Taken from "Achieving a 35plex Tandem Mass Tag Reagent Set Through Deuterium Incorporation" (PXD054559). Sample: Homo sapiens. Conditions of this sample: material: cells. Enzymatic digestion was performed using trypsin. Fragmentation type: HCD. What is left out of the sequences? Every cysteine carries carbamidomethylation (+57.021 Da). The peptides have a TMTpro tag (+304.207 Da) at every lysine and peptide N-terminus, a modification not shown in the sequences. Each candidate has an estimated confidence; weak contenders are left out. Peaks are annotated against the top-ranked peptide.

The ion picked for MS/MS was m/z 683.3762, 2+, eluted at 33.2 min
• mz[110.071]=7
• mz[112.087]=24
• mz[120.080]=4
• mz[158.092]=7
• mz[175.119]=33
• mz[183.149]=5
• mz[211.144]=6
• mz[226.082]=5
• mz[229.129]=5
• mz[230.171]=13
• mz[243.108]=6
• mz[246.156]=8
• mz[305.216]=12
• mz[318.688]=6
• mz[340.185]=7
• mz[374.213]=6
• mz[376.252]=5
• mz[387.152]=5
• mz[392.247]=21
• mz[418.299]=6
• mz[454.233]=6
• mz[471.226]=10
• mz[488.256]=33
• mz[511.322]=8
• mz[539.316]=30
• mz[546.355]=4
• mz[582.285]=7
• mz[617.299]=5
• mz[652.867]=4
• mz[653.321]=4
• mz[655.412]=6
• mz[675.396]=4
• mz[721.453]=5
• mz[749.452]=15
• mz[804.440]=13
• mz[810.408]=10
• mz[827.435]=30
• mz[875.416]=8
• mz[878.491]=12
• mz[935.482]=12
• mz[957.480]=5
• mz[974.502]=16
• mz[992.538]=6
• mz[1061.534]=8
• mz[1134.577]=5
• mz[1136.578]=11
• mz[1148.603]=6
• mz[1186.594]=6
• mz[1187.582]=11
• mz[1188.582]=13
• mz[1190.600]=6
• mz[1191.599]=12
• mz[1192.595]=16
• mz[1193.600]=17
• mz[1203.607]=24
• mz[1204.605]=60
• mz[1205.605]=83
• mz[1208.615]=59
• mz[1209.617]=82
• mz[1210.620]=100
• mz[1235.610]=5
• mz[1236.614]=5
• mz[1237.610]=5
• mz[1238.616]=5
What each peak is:
ion	m/z
imm. R-NH3	112.087
imm. F	120.080
y1-NH3	158.092
y1	175.119
y2-NH3	229.129
y2	246.156
cleaved tag	305.216
internal-PLE	340.185
y3	374.213
b1	392.247
y4-NH3	471.226
y4	488.256
a2	511.322
b2	539.316
internal-PLENQ	582.285
y5	617.299
internal-PLENQA	653.321
a4	721.453
b4	749.452
y7-NH3	810.408
y7	827.435
b5	878.491
y8-NH3	957.480
y8	974.502
b6	992.538
Assignment: SFPLENQAR
Match probability: 99%
PTMs: only the fixed ones
Matched intensity: 33%
Bond coverage: 7 of 8
From protein: Myb-binding protein 1A (MYBBP1A, Q9BQG0)
Residues the ladder does not order: P3-L4